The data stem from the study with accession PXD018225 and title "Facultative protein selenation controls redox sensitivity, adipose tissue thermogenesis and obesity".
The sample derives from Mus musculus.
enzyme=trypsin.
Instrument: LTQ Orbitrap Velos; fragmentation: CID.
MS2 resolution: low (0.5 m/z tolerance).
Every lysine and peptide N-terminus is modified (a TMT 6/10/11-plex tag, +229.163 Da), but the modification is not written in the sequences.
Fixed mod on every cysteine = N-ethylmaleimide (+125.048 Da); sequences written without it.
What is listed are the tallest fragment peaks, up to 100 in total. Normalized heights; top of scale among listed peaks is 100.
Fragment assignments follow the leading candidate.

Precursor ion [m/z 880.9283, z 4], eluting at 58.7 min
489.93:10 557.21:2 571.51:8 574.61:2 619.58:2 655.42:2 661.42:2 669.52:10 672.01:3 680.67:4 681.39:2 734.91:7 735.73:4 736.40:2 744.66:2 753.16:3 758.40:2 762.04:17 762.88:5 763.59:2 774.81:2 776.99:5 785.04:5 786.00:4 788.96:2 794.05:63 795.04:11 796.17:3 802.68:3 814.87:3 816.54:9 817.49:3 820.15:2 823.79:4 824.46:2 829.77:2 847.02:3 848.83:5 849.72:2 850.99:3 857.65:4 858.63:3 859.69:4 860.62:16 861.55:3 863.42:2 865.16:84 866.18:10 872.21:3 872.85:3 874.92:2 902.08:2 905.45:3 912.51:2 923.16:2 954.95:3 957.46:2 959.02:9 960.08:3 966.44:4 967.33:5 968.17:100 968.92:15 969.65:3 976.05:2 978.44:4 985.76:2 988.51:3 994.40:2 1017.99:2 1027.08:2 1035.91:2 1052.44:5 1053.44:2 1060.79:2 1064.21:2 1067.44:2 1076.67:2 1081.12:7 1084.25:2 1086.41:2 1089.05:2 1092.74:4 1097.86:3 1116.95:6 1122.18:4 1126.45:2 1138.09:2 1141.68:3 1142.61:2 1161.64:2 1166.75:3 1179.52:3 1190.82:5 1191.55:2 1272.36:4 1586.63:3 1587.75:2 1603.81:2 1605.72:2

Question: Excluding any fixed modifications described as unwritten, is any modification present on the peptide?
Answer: Yes, the peptide bears oxidation on M18.

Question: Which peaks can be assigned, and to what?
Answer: {"968.17": "b12++", "794.05": "y12++", "762.04": "y18+++", "669.52": "b7++", "489.93": "b4++", "816.54": "b9++", "959.02": "b12-H2O++", "1081.12": "b14++", "1052.44": "y7+", "1141.68": "b5+", "905.45": "y6+", "1166.75": "b16++", "1586.63": "y12+", "1142.61": "b5+ isotope", "758.40": "y5+", "1027.08": "y16++", "1138.09": "b15++", "902.08": "y14++", "1053.44": "y7+ isotope", "1587.75": "y12+ isotope"}

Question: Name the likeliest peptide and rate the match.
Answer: YKVEYPVMYSTDPENGHM[Oxidation]FNCIQR, probability 99%

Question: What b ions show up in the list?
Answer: b4, b5, b7, b9, b12, b14, b15 and b16.

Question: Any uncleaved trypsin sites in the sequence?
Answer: Missed after K2; count 1.